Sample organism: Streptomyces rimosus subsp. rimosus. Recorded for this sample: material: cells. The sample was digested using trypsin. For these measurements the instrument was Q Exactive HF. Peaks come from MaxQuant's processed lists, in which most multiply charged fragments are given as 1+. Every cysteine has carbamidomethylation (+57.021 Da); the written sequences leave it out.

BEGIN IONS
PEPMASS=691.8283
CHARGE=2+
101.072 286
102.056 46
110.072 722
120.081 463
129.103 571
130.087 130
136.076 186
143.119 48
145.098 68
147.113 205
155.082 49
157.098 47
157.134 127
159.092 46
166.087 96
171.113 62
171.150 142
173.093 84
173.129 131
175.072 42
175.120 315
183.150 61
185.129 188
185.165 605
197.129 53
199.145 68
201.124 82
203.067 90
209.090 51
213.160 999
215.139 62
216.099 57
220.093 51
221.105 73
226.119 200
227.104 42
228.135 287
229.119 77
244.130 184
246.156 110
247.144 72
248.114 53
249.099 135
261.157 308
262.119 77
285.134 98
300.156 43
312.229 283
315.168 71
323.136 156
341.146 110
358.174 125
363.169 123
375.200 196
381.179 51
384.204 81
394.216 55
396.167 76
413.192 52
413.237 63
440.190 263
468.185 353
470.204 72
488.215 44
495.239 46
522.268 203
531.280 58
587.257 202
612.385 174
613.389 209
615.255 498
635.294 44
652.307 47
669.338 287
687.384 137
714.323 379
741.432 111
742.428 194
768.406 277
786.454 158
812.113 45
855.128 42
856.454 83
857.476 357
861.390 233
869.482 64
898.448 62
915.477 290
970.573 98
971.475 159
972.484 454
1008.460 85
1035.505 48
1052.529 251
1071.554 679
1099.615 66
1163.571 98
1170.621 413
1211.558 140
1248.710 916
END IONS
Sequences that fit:
#1 SDQHFVFFNNK (high)
Modifications: none; Monoisotopic mass: 1381.6415 Da; Precursor error: +0.4 ppm; Bonds covered: 9 of 10; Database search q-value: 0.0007; Protein: General stress protein 16U (yceD5, A0ABY3Z090); Taxon: Streptomyces rimosus; Measured neutral mass: 1381.642 Da; Termini: one end was not made by the enzyme; Stretches of unproven order: S1-D2
Labelled peaks: y1 147.113, y2 261.157, y3 375.200, y4 522.268, y5 669.338, y6 768.406, y7 915.477, y8 1052.529, b2 203.067, b4 468.185, b5 615.255, b6 714.323, b7 861.390, b8 1008.460, y1-H2O 129.103, y1-NH3 130.087, y2-NH3 244.130, y3-NH3 358.174, y5-NH3 652.307, y7-NH3 898.448, y8-NH3 1035.505, y9-NH3 1163.571, a2 175.072, a4 440.190, a5 587.257, int(HFV) 384.204, int(FVF) 394.216, int(QHF) 413.192, imm. Q 101.072, imm. H 110.072, imm. F 120.081